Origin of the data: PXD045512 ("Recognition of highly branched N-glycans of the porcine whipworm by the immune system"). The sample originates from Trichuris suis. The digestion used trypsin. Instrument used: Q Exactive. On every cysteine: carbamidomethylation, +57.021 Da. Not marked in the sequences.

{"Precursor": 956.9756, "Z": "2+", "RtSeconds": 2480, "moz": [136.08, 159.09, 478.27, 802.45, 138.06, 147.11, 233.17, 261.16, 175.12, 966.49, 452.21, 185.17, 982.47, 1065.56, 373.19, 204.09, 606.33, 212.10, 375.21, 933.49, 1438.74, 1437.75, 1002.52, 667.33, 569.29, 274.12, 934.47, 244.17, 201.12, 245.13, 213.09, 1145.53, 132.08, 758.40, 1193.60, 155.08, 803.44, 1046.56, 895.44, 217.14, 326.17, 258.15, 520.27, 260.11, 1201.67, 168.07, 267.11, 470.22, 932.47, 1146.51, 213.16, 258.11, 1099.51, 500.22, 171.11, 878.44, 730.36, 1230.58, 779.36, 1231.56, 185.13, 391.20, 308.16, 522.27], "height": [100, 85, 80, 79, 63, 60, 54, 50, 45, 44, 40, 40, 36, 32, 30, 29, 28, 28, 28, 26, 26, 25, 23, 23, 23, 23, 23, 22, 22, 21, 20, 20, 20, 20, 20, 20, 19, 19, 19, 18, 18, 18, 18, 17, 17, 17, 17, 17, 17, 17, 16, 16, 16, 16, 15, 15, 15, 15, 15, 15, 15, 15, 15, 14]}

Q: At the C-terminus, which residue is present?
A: K, that is, lysine.

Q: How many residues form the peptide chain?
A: 17 residues.

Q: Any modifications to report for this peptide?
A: Yes - oxidation on M7.

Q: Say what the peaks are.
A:
* 147.11 = y1
* 185.13 = b2
* 478.27 = y4
* 606.33 = y6
* 802.45 = y8
* 933.49 = y9

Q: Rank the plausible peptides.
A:
#1 LAMQEFM(ox)LMPVGAPSFK (98%)

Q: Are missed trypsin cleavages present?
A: None.

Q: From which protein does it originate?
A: Enolase (M513_09564, A0A085LX43), residues 229 to 245; it is shared, with other genes numbering 1.

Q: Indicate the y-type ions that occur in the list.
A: y1, y4, y6, y8 and y9.